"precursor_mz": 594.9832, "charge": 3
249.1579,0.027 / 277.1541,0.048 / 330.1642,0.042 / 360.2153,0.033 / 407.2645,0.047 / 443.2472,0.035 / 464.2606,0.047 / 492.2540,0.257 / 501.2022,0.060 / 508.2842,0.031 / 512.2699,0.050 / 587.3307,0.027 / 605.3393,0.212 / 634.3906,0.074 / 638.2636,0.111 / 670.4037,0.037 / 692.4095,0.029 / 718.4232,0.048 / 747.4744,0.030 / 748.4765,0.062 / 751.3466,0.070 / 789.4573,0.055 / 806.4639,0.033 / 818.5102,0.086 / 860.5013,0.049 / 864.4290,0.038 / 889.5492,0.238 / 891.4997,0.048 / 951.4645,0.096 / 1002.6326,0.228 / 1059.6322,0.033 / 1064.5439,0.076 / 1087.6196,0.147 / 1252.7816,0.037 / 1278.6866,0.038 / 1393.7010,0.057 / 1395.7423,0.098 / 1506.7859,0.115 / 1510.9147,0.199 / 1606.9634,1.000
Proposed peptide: YLLDTLLSLLHSSNGH (confident)
Modifications: none
Molecular formula: C80H127N21O25
Monoisotopic mass: 1781.9312 Da
Intensity explained: 18%
Bonds covered: 9 of 15
Source protein: Dual E2 ubiquitin-conjugating enzyme/E3 ubiquitin-protein ligase BIRC6 (Birc6, O88738)
Residues: 2043-2058
Observed mass: 1781.928 Da
Cleavage: one end was not made by the enzyme
Residues whose order the peaks leave open: Y1-L2, T5-L6, S12-H16
Peak annotations:
| m/z | ion |
|---|---|
| 249.16 | a2 |
| 277.15 | b2 |
| 501.20 | y5 |
| 638.26 | y6 |
| 751.35 | y7 |
| 864.43 | y8 |
| 951.46 | y9 |
| 1064.54 | y10 |
| 1278.69 | y12 |
| 1393.70 | y13 |
| 1506.79 | y14 |

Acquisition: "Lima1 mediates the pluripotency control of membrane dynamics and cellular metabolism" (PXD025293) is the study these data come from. Species of origin: Mus musculus. Recorded for this sample: treatment: proximity-dependent biotinylation of Lima1 interactors; extract: anti-biotin antibody enrichment of biotinylated peptides. Proteins were subjected to digestion with trypsin. MS instrument: timsTOF Pro. Where isotope peaks gave a fragment's charge, it was converted to its singly charged m/z.